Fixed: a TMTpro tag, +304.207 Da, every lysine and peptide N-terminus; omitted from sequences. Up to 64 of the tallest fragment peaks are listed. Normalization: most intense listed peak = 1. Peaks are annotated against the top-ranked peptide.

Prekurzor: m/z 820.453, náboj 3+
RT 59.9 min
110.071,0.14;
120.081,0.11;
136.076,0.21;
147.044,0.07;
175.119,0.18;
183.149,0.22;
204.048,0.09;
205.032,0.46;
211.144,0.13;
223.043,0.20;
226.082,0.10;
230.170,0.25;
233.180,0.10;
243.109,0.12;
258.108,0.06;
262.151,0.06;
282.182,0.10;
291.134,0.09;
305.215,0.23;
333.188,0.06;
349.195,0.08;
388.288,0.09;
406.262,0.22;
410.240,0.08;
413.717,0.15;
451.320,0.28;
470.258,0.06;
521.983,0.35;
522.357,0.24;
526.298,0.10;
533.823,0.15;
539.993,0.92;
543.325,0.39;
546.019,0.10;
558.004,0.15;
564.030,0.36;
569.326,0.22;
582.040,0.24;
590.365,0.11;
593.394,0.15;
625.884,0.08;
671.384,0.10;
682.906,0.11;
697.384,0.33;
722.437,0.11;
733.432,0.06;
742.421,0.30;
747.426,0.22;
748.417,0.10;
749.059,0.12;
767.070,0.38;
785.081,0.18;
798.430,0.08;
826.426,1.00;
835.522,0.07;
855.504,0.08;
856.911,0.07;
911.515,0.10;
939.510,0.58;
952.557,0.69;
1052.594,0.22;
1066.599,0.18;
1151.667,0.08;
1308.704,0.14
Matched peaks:
| m/z | ion |
|---|---|
| 175.119 | y1 +R |
| 262.151 | y2 +S |
| 333.188 | y3 +A |
| 543.325 | y5 +PL |
| 671.384 | y6 +Q |
| 742.421 | y7 +A |
| 855.504 | y8 +I |
| 952.557 | y9 +P |
| 1066.599 | y10 +N |
| 1308.704 | y12 +NQ |
| 406.262 | b1 +T |
| 569.326 | b2 +Y |
| 697.384 | b3 +Q |
| 826.426 | b4 +E |
| 939.510 | b5 +L |
| 1052.594 | b6 +L |
| 1151.667 | b7 +V |
| 526.298 | y5-17 |
| 798.430 | a4 |
| 911.515 | a5 |
| 183.149 | int(PI-28) |
| 211.144 | int(PI) |
| 243.109 | int(NQ) |
| 258.108 | int(QE) |
| 282.182 | int(PIA) |
| 410.240 | int(PIAQ) |
| 136.076 | immonium Y |
| 305.215 | cleaved tag |
Best hit: TYQELLVNQNPIAQPLASR (99%)
Modified residues: only the fixed ones | Molecular formula: C103[13C]7H180N28[15N]2O33 | Calculated monoisotopic mass: 2458.3505 Da | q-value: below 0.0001 | Source protein: H/ACA ribonucleoprotein complex subunit 2 (NHP2, Q9NX24) | Species: Homo sapiens | Observed mass: 2458.337 Da | Residues whose order the peaks leave open: N8-Q9, P15-L16

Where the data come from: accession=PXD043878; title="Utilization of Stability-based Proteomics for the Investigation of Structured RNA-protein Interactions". Sampled organism(s): Homo sapiens. Conditions of this sample: strain: LNCaP; material: nuclear lysate. Digestion was done with trypsin. Acquired on Orbitrap Exploris 480 with HCD.